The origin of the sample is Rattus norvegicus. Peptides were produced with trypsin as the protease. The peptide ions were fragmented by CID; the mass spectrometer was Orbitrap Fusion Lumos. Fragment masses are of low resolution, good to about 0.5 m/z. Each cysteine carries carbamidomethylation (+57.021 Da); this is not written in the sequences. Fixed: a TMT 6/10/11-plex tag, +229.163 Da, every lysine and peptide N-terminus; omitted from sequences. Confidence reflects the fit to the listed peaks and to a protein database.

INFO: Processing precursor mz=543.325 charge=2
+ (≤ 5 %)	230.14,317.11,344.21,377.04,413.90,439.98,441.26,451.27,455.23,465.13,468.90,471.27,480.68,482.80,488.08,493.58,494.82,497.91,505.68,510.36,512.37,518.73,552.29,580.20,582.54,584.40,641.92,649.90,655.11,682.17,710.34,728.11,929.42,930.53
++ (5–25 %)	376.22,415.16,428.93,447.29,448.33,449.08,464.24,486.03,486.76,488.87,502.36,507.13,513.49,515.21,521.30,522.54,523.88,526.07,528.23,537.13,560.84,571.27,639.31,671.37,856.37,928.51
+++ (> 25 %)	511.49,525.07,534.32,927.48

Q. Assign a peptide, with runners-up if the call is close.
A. GGASHAK
Confidence: very likely
Competing matches: -

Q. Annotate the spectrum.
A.
- b(2)+, 344.21
- y(1)+, 376.22
- y(1)+ M+1, 377.04
- b(3)+, 415.16
- y(2)+, 447.29
- b(4)+, 502.36
- p-H2O++, 534.32
- y(3)+, 584.40
- b(5)+, 639.31
- y(4)+, 671.37
- b(6)+, 710.34

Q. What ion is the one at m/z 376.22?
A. The ion y(1)+ gives the peak at m/z 376.22; it corresponds to the last residue (K), charge 1+.

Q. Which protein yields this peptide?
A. Small ribosomal subunit protein uS12 (Rps23, P62268), residues 42 to 48; the same sequence is also encoded elsewhere (other genes: 1).